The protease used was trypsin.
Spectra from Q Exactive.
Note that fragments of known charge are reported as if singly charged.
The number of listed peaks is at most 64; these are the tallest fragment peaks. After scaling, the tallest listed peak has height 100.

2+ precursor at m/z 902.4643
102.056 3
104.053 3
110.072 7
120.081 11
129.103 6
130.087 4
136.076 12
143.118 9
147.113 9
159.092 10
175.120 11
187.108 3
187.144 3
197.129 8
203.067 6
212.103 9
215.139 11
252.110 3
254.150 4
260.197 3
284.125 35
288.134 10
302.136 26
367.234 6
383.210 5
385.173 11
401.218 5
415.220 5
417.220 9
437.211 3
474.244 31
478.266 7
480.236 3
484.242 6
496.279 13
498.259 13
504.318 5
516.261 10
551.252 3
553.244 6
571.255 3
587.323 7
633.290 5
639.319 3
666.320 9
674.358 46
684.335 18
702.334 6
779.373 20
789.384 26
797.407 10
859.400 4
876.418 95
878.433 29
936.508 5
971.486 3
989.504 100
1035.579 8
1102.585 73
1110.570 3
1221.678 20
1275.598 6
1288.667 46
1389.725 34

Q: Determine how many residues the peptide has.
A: The peptide has 17 residues.

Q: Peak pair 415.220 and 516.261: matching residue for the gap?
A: Taking the difference yields 101.041, in agreement with threonine (T), residue mass 101.048.

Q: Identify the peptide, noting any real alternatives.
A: DSVLTWLLSDSIGGNAR (0.99)

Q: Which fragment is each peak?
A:
W immonium: 159.092
y1: 175.120
internal SV: 187.108
internal LT-28: 187.144
internal LT-18: 197.129
b2: 203.067
internal LT: 215.139
b3-18: 284.125
internal TW: 288.134
b3: 302.136
internal LTW-18: 383.210
internal LTW: 401.218
b4: 415.220
y4: 417.220
y5: 474.244
b5-18: 498.259
b5: 516.261
y6: 587.323
y7: 674.358
b6-18: 684.335
y8: 789.384
y9-17: 859.400
y9: 876.418
y10-18: 971.486
y10: 989.504
y11: 1102.585
y12: 1288.667
y13: 1389.725

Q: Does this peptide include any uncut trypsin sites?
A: No missed sites.

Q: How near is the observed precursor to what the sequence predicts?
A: Theoretical m/z = 902.4654, thus error = -1.2 ppm.

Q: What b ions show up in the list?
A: b2, b3, b4 and b5.

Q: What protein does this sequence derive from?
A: Kinesin-like protein (Tb08.26A17.630, Q57XC6), residues 430 to 446.